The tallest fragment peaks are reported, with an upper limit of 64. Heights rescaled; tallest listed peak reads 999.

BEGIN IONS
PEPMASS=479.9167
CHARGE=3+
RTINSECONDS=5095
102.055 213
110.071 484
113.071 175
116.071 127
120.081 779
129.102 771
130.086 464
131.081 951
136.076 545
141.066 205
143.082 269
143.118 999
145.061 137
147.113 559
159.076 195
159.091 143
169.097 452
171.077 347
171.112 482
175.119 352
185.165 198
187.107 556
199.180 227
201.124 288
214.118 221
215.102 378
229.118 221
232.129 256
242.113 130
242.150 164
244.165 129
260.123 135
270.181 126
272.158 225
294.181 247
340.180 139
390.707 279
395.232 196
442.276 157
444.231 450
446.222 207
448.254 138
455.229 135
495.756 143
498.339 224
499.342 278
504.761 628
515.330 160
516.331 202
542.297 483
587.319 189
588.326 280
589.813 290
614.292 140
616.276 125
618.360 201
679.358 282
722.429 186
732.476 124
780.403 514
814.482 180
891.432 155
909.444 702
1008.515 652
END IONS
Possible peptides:
- (cam)-TTGIVETHFTFK - 85%
Modified residues: carbamidomethylation on the N-terminus
Chemical formula: C66H100N16O20
Calculated mass: 1436.7300 Da
Bond coverage: 10 of 11
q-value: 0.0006
Measured neutral mass: 1436.728 Da
Fragment annotation:
imm. E 102.055
imm. H 110.071
imm. F 120.081
y1-H2O 129.102
y1-NH3 130.086
a1 131.081
int. GI-CO 143.118
y1 147.113
b1 159.076
int. GI 171.112
int. VE-CO 201.124
int. VE 229.118
a2 232.129
b2-H2O 242.113
b2 260.123
int. GIV 270.181
int. TGI 272.158
y2 294.181
y5²⁺ 340.180
y6²⁺ 390.707
y3 395.232
y7-H2O²⁺ 446.222
y7²⁺ 455.229
y8-H2O²⁺ 495.756
y8²⁺ 504.761
y4 542.297
y10²⁺ 589.813
y5 679.358
y6 780.403
y7-H2O 891.432
y7 909.444
y8 1008.515

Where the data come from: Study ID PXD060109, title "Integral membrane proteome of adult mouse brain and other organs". Species sampled: Mus musculus. Experimental condition: genotype: wild type; material: bladder; extract: integral membrane fraction (carbonate-extracted); time: adult. Protein digestion was performed with trypsin.